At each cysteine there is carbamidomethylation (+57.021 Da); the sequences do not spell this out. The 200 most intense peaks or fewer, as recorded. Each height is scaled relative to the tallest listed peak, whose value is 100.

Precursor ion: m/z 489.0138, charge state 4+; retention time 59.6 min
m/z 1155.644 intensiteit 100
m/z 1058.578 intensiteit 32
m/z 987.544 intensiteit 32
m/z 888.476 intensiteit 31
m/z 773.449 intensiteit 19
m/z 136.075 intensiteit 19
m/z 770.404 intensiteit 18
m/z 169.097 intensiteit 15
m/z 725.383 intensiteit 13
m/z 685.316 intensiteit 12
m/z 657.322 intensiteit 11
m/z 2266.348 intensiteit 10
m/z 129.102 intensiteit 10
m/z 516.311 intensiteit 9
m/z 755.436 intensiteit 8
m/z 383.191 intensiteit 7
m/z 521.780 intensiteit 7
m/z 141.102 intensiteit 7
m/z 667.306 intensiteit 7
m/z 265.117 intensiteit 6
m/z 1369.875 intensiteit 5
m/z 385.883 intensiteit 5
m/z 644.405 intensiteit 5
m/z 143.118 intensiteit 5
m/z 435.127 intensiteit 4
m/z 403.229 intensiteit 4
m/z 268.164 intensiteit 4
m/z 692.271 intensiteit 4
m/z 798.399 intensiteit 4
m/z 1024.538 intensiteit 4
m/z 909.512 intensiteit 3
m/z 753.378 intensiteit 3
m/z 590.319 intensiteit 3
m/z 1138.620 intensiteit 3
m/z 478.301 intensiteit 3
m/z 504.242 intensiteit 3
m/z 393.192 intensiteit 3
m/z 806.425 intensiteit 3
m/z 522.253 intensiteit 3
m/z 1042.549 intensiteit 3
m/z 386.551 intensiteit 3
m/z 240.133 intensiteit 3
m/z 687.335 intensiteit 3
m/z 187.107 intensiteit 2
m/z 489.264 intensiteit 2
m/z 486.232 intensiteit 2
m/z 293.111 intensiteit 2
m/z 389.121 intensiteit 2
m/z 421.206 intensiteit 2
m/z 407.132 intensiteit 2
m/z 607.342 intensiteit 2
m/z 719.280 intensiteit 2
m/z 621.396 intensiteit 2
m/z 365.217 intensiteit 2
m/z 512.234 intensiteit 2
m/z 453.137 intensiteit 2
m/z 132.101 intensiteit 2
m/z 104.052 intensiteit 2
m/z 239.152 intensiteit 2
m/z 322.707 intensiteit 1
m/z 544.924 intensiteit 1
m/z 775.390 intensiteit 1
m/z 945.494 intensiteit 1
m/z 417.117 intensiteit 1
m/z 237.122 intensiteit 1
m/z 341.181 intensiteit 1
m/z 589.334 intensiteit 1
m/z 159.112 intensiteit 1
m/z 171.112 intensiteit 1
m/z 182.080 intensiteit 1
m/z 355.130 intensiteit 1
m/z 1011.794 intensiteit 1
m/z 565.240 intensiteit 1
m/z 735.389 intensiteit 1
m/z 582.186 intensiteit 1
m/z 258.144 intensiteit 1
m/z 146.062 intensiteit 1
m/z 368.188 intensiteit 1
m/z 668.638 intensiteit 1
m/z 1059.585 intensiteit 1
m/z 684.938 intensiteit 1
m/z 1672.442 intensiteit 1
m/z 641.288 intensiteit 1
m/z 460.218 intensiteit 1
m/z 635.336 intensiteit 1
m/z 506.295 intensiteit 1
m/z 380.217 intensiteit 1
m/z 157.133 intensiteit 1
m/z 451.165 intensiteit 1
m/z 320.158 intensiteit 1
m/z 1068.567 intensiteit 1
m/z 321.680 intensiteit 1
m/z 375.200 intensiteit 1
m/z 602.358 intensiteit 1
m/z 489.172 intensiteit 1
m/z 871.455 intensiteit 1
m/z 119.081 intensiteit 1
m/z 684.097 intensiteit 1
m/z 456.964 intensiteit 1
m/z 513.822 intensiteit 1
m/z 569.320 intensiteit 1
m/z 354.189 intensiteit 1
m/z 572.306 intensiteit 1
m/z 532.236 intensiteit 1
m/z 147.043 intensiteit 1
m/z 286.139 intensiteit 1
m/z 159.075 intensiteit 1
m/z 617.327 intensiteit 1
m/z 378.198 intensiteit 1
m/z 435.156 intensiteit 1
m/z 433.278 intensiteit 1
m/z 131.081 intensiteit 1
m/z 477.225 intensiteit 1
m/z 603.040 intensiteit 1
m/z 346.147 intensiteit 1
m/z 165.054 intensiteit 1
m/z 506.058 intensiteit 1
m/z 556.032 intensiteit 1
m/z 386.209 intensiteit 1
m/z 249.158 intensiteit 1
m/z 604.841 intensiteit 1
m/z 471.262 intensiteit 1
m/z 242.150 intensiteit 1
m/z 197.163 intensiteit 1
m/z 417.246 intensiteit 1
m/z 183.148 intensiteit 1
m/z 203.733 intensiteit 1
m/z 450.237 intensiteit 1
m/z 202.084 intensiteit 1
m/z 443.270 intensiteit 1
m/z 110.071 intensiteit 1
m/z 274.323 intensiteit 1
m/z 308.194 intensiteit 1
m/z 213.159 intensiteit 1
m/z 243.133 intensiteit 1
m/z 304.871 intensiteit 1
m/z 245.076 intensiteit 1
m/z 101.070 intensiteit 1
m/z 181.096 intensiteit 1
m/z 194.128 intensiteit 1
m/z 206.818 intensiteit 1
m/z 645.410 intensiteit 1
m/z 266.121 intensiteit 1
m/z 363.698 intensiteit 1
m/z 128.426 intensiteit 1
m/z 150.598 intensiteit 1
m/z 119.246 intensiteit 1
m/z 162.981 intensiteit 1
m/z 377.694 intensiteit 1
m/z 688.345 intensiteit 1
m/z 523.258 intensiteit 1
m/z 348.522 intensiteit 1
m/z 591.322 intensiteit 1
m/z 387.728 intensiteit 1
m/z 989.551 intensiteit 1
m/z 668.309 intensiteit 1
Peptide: YEKTYLPAVDEKLRDL [0.99]
Calculated mass: 1952.0255 Da
Error: +0.3 ppm
Matched intensity: 51%
Bonds covered: 13 of 15
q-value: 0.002
Precursor neutral mass: 1952.026 Da
Stretches of unproven order: Y1-E2, R14-D15
Peaks accounted for: 132.101 y_1, 136.075 immonium Y, 141.102 int(PA-28), 143.118 int(AV-28), 169.097 int(PA), 171.112 int(AV), 240.133 int(EK-18), 245.076 int(DE), 258.144 int(EK), 265.117 a_2, 266.121 a_2 13C, 268.164 int(PAV), 286.139 int(AVD), 293.111 b_2, 322.707 y_5^2, 378.198 int(TYL), 383.191 int(PAVD), 385.883 y_10^3, 403.229 y_3, 421.206 b_3, 504.242 b_4-18, 506.295 int(KTYL), 512.234 int(PAVDE), 516.311 y_4, 522.253 b_4, 523.258 b_4 13C, 569.320 y_10-18^2, 644.405 y_5, 645.410 y_5 13C, 657.322 a_5, 667.306 b_5-18, 668.309 b_5-18 13C, 685.316 b_5, 755.436 y_6-18, 770.404 a_6, 773.449 y_6, 798.399 b_6, 871.455 y_7-17, 888.476 y_7, 987.544 y_8, 1058.578 y_9, 1059.585 y_9 13C

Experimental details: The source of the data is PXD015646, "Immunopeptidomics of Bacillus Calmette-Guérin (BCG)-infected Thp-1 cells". Sample conditions: organism: Homo sapiens infected with Mycobacterium bovis BCG; strain: THP-1; material: macrophage-like cells (PMA-differentiated); treatment: infection with BCG-GFP; extract: HLA class I-bound peptides (W6/32 immunoprecipitation); fraction: pooled odd HPLC fractions. The samples were not digested with a protease. Instrument: Orbitrap Fusion Lumos.